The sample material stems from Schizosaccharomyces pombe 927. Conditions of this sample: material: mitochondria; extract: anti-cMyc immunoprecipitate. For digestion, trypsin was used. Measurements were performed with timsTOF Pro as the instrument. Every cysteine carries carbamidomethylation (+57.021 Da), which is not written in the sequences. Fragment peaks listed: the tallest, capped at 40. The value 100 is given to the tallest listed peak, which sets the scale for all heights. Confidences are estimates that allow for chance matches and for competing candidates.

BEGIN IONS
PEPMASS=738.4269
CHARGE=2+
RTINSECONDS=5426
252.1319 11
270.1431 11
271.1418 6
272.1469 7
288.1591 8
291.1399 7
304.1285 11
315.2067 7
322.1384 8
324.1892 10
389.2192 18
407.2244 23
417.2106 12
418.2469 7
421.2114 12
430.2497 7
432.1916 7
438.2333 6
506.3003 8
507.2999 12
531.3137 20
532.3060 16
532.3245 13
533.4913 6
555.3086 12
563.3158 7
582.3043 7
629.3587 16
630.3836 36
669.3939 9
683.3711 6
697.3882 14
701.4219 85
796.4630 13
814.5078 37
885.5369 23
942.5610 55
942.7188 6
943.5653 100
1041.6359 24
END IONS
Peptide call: LSSFVGAIAVGDLVK
ID confidence: high
Theoretical neutral mass: 1474.8395 Da
Backbone bonds with an ion: 8 of 14
From protein: Probable T-complex protein 1 subunit beta (cct2, Q10147)
Protein's organism: Schizosaccharomyces pombe
Observed mass: 1474.839 Da
Order not shown by the fragments: L1-S3, G11-K15
What each peak is: [(531.3137, "y5"), (630.3836, "y6"), (701.4219, "y7"), (814.5078, "y8"), (885.5369, "y9"), (942.5610, "y10"), (1041.6359, "y11"), (288.1591, "b3"), (629.3587, "y13-18^2"), (270.1431, "b3-18"), (417.2106, "b4-18"), (304.1285, "int SSF-18"), (322.1384, "int SSF"), (421.2114, "int SSFV")]